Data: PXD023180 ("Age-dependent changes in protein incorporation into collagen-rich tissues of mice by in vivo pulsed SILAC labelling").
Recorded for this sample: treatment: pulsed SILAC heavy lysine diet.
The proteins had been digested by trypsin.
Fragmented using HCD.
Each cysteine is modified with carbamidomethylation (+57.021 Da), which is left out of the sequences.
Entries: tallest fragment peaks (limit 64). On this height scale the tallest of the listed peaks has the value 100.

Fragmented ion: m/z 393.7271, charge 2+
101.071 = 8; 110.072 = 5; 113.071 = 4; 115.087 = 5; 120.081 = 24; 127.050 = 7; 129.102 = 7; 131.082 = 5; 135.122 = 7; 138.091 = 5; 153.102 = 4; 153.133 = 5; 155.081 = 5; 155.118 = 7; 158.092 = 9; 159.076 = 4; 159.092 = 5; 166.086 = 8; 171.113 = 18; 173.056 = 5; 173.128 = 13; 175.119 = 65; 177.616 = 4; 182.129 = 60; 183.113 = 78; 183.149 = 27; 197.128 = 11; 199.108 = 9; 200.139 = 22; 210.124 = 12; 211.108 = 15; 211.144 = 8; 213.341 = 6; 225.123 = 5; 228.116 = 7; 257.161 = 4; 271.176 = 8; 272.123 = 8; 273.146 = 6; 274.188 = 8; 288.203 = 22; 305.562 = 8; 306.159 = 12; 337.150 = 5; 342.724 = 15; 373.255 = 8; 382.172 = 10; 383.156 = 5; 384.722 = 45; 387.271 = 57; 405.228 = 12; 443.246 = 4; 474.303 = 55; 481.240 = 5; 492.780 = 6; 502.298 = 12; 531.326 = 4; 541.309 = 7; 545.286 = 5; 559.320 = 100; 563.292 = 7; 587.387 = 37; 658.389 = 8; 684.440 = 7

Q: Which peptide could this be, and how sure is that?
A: QVGDVLR
Match confidence: confident

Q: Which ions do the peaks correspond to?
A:
101.071 a1
158.092 y1-NH3
173.056 internal GD
175.119 y1
200.139 a2
210.124 b2-H2O
211.108 b2-NH3
257.161 a3
271.176 y2-NH3
272.123 internal VGD
288.203 y2
382.172 b4-H2O
383.156 b4-NH3
384.722 p-H2O^2
387.271 y3
481.240 b5-H2O
502.298 y4
541.309 y5-H2O
559.320 y5
658.389 y6

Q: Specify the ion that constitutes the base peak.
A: Peak at m/z 559.320, assigned y5: the last 5 residues (GDVLR), charge 1+.

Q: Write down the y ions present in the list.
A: y1, y2, y3, y4, y5 and y6.

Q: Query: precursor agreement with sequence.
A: We calculate m/z 393.7271, so the error is +0.1 ppm.